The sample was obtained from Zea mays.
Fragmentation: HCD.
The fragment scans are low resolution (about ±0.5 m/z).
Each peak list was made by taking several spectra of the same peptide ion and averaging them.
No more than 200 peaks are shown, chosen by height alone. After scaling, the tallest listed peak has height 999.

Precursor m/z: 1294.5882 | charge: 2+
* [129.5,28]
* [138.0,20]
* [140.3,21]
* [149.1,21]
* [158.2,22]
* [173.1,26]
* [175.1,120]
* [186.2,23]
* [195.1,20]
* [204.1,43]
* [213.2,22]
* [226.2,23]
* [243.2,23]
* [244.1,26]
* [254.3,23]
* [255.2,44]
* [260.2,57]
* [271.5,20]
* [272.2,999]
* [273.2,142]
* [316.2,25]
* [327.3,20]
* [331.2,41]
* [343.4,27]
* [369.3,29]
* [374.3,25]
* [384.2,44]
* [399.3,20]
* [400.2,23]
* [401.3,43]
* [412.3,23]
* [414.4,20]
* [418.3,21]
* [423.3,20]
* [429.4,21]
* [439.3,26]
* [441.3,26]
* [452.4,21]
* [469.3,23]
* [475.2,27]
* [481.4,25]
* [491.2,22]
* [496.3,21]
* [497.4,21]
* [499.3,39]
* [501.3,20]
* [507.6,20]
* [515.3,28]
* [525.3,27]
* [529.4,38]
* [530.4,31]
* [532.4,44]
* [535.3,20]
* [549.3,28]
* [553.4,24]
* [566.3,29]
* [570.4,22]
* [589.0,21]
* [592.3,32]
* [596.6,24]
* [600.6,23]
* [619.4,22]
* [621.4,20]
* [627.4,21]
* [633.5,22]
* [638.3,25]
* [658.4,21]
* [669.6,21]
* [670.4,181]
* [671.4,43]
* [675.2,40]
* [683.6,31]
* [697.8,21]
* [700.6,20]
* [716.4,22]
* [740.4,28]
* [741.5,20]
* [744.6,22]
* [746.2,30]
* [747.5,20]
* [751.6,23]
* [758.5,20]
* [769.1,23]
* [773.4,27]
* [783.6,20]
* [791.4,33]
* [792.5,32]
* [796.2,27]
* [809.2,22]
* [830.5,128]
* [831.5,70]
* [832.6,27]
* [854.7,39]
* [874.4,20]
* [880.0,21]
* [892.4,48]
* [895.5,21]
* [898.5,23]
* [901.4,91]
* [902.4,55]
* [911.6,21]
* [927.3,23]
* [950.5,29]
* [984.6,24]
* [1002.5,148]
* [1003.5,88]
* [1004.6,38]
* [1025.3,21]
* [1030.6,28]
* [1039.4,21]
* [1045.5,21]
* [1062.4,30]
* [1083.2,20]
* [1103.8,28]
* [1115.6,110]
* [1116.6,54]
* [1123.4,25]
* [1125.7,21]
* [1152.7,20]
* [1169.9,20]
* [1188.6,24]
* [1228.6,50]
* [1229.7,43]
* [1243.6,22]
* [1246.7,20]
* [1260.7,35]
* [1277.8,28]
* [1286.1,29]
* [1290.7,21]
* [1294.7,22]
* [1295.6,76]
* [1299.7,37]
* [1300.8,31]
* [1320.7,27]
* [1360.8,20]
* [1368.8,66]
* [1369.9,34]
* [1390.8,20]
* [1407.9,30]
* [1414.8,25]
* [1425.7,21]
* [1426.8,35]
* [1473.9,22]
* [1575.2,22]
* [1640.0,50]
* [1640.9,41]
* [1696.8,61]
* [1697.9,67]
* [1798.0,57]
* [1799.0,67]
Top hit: MQASGGC(cam)VTGPENALLTAC(cam)PWDPR - 99%
Mods: carbamidomethylation on C7 and carbamidomethylation on C19; Elemental formula: C108H170N32O36S3; Share of listed intensity explained: 50%
What each peak is:
| m/z | ion |
|---|---|
| 175.1 | y1 |
| 272.2 | y2 |
| 670.4 | y5 |
| 830.5 | y6 |
| 901.4 | y7 |
| 1002.5 | y8 |
| 1115.6 | y9 |
| 1228.6 | y10 |
| 1299.7 | y11 |
| 1696.8 | y15 |
| 1798.0 | y16 |
| 260.2 | b2 |
| 331.2 | b3 |
| 418.3 | b4 |
| 475.2 | b5 |
| 532.4 | b6 |
| 791.4 | b8 |
| 892.4 | b9 |
| 1360.8 | b14 |
| 158.2 | y1-NH3 |
| 255.2 | y2-NH3 |
| 243.2 | b2-NH3 |
| 400.2 | b4-H2O |
| 401.3 | b4-NH3 |
| 515.3 | b6-NH3 |
| 773.4 | b8-H2O |
| 874.4 | b9-H2O |
| 671.4 | y5 isotope |
| 831.5 | y6 isotope |
| 902.4 | y7 isotope |
| 1003.5 | y8 isotope |
| 1116.6 | y9 isotope |
| 1229.7 | y10 isotope |
| 1300.8 | y11 isotope |
| 1697.9 | y15 isotope |
| 1799.0 | y16 isotope |